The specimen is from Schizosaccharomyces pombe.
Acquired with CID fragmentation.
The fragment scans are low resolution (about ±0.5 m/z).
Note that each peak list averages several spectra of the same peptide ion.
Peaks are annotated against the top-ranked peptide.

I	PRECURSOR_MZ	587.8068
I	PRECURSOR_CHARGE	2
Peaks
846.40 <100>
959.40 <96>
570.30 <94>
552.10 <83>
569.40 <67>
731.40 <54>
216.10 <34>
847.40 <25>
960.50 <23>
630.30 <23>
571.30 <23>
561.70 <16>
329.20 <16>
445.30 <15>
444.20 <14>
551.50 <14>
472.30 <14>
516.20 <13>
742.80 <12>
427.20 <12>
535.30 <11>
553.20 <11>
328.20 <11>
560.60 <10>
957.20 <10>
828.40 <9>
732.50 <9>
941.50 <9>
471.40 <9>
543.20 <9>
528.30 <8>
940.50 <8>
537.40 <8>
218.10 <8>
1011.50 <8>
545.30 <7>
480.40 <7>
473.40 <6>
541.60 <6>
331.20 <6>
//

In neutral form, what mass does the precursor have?
M = (m/z − 1.00728) × 2 = 1173.599 Da.

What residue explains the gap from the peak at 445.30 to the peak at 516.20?
The peaks are 70.90 apart, matching alanine (A) with residue mass 71.04.

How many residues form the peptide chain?
Length: 11 residues.

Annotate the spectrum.
ion	m/z
y2 +AK	218.10
y3 +L	331.20
y4 +N	445.30
y5 +A	516.20
y6 +N	630.30
y7 +T	731.40
y8 +D	846.40
y9 +L	959.40
y9^2+	480.40
y10^2+ +N	537.40
b2 +TN	216.10
b3 +L	329.20
b4 +D	444.20
b5 +T	545.30
y8-18	828.40
y9-18	941.50
y9-18^2+	471.40
b9-17	940.50
b10-17	1011.50
b4-17 or y4-18	427.20
b5-17 or y10-18^2+	528.30
y7 isotope	732.50
y8 isotope	847.40
y9 isotope	960.50

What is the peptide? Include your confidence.
TNLDTNANLAK
Probability: 0.99

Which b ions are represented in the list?
b2, b3, b4 and b5.

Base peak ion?
The m/z 846.40 peak is y8, meaning the last 8 residues (DTNANLAK), charge 1+.